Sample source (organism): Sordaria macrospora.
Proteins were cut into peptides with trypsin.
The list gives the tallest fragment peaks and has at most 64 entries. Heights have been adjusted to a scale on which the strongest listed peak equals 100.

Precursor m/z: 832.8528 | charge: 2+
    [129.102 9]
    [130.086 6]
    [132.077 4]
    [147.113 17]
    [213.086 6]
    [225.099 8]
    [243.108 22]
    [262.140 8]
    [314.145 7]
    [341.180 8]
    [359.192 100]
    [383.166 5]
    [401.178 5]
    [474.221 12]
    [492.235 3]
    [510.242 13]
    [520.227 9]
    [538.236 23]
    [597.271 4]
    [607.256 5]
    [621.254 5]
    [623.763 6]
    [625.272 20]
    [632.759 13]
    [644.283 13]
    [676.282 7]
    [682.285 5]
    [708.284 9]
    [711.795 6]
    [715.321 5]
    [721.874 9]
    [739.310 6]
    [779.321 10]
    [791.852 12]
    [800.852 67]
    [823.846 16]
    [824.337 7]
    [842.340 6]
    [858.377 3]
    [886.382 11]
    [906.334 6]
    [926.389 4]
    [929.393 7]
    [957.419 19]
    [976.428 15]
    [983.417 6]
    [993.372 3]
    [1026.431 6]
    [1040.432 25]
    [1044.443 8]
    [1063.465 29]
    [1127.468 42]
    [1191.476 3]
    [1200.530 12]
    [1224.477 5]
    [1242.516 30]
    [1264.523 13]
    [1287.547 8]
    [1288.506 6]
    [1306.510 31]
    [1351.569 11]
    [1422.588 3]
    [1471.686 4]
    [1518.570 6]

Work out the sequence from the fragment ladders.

From precursor m/z 832.8528 and charge 2+, the neutral mass comes to 1663.691 Da.

y ions: C-terminus first, starting mass water plus a proton (19.018):
y1 147.113: +128.095 = K
y2 262.140: +115.027 = D
y3 359.192: +97.052 = P
y4 474.221: +115.029 = D
y5 621.254: +147.033 = M(+15.99)
y6 708.284: +87.030 = S
y7 779.321: +71.037 = A
y8 926.389: +147.068 = F
y9 983.417: +57.028 = G
y10 1040.432: +57.015 = G
y11 1127.468: +87.036 = S
y12 1264.523: +137.055 = H
y13 1351.569: +87.046 = S
y14 1422.588: +71.019 = A
The whole peptide (MH+) lies 242.11 above the last y ion, matching a gap that fits E + L/I, or N + Q (order open)

b series (read from the N-terminus; start 1.007, a proton):
b 243.108: +242.101 = a gap that fits N + Q (order open)
b 314.145: +71.037 = A
b 401.178: +87.033 = S
b 538.236: +137.058 = H
b 625.272: +87.036 = S
b 682.285: +57.013 = G
b 739.310: +57.025 = G
b 886.382: +147.072 = F
b 957.419: +71.037 = A
b 1044.443: +87.024 = S
b 1191.476: +147.033 = M(+15.99)
b 1306.510: +115.034 = D
b 1518.570: +212.060 = a gap that fits D + P (order open)
Beyond the last b ion, up to the whole peptide (MH+, less water): 128.12 = K

The steps fix [242.101]ASHSGGFASM[+15.9949]DPDK, where a mass stands for residues that they leave open.

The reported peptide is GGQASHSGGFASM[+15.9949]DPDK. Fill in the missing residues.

242.101 = GGQ (calculated 242.102)
The peptide's calculated mass is 1663.690 Da.

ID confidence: secure
Matched peaks: 129.102 -> y1-H2O; 130.086 -> y1-NH3; 147.113 -> y1; 213.086 -> internal-DP; 225.099 -> b3-H2O; 243.108 -> b3; 262.140 -> y2; 314.145 -> b4; 341.180 -> y3-H2O; 359.192 -> y3; 383.166 -> b5-H2O; 401.178 -> b5; 474.221 -> y4; 510.242 -> a6; 520.227 -> b6-H2O; 538.236 -> b6; 597.271 -> a7; 607.256 -> b7-H2O; 621.254 -> y5; 623.763 -> y12-H2O++; 625.272 -> b7; 632.759 -> y12++; 644.283 -> y13-CH4SO++; 676.282 -> y13++; 682.285 -> b8; 708.284 -> y6; 711.795 -> y14++; 715.321 -> y7-CH4SO; 739.310 -> b9; 779.321 -> y7; 800.852 -> precursor-CH4SO++; 823.846 -> precursor-H2O++; 824.337 -> precursor-NH3++; 886.382 -> b10; 926.389 -> y8; 957.419 -> b11; 983.417 -> y9; 1026.431 -> b12-H2O; 1040.432 -> y10; 1044.443 -> b12; 1063.465 -> y11-CH4SO; 1127.468 -> y11; 1191.476 -> b13; 1200.530 -> y12-CH4SO; 1242.516 -> b14-CH4SO; 1264.523 -> y12; 1288.506 -> b14-H2O; 1306.510 -> b14; 1351.569 -> y13; 1422.588 -> y14; 1518.570 -> b16